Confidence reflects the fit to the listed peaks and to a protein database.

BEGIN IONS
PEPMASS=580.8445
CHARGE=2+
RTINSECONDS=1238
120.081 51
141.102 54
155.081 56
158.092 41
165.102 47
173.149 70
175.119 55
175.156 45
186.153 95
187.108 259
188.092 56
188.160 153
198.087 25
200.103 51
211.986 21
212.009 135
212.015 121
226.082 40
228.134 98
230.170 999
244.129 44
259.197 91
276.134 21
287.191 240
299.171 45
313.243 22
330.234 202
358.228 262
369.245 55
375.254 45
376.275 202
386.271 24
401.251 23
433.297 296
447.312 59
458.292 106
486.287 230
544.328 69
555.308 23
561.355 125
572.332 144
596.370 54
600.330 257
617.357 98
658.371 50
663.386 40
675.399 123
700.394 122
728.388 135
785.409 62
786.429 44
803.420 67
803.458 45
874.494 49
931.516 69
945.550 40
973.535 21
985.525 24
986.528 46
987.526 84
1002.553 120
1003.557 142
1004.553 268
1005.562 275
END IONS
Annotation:
y_1 +K[TMT6plex] 376.275
y_2 +G 433.297
y_3 +Q 561.355
y_4 +N 675.399
y_5 +Q 803.458
y_6 +A 874.494
b_1 +[TMT6plex]-G 287.191
b_2 +A 358.228
b_3 +Q 486.287
b_4 +N 600.330
b_5 +Q 728.388
b_6 +G 785.409
y_3-NH3 544.328
y_4-NH3 658.371
y_5-NH3 786.429
a_1 259.197
a_2 330.234
a_3 458.292
a_5 700.394
precursor-NH3^2+ 572.332
tag ion 230.170
Candidates:
1. [TMT6plex]-GAQNQGK[TMT6plex], 99%
Calculated monoisotopic mass: 1159.6715 Da
Share of listed intensity explained: 55%
Protein match: Ribosome-binding protein 1 (Rrbp1, Q99PL5)
Neutral mass: 1159.674 Da
Specificity: one end was not made by the enzyme
Residues whose order the peaks leave open: none

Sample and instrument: The sample was obtained from Mus musculus. Mice were colonized from birth with the minimal microbiota Oligo-MM with or without Extibacter muris and fed a low-fat or high-fat diet for eight weeks. Liver proteomes were measured by TMT-labelled untargeted proteomics to assess the effect of E. muris colonization. The digesting enzyme was trypsin. The peptides were measured on Q Exactive HF.